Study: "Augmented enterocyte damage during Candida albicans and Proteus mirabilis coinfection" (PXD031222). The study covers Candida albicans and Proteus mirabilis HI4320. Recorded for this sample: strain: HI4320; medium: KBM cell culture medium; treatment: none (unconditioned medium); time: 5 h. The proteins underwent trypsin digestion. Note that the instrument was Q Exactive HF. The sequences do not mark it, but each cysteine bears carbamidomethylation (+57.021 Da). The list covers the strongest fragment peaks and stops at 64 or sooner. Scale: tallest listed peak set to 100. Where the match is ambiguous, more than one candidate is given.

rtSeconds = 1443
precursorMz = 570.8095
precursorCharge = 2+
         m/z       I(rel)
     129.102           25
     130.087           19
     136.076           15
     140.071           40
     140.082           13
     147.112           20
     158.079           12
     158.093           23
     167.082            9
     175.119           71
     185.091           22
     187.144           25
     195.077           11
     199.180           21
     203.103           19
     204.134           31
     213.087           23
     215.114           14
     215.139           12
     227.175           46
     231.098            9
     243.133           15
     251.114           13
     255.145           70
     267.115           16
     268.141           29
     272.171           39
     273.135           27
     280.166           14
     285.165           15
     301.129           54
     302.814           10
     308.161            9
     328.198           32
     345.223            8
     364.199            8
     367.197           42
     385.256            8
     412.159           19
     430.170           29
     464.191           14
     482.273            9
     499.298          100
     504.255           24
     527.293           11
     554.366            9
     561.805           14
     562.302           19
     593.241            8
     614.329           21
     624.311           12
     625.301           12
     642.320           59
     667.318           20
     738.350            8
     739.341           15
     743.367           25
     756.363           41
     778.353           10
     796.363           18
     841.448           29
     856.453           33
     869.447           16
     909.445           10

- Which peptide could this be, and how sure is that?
  QRLEDNLPR
Confidence: confident
Other candidates: none close

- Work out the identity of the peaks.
  - 175.119: y1
- 272.171: y2
- 385.256: y3
- 499.298: y4
- 614.329: y5
- 743.367: y6
- 856.453: y7
- 285.165: b2
- 527.293: b4
- 642.320: b5
- 756.363: b6
- 869.447: b7
- 158.093: y1-17
- 255.145: y2-17
- 482.273: y4-17
- 268.141: b2-17
- 624.311: b5-18
- 738.350: b6-18
- 739.341: b6-17
- 841.448: a7
- 561.805: parent-18(2+)
- 215.139: int. LE-28
- 243.133: int. LE
- 562.302: parent-18(2+) M+1